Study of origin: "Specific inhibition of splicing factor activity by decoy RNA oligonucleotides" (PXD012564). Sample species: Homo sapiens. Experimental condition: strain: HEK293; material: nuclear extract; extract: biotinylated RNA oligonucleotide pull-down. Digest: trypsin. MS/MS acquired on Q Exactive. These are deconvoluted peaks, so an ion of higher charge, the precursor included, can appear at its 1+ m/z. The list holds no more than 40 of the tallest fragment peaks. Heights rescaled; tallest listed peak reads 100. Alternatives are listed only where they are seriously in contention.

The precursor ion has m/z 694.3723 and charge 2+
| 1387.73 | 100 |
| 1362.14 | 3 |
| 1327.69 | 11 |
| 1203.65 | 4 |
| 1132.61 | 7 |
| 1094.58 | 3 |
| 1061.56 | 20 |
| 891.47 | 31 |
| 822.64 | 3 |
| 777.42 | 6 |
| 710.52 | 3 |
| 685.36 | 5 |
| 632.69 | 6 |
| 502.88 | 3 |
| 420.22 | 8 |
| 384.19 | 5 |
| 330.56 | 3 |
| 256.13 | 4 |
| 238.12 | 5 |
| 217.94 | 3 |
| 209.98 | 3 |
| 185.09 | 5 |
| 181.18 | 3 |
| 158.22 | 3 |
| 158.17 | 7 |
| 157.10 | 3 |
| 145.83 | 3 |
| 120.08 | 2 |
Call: PSAAGINLMIGSTR
Conf.: 0.99
Mods: none
Calculated mass: 1386.7289 Da
Precursor error: +0.8 ppm
Backbone bonds with an ion: 7 of 13
Species: Homo sapiens
Explained peaks: 157.10 a2; 185.09 b2; 238.12 b3-H2O; 256.13 b3; 384.19 b5; 420.22 y4; 685.36 precursor-H2O^2; 777.42 y7; 891.47 y8; 1061.56 y10; 1132.61 y11; 1203.65 y12; 1387.73 precursor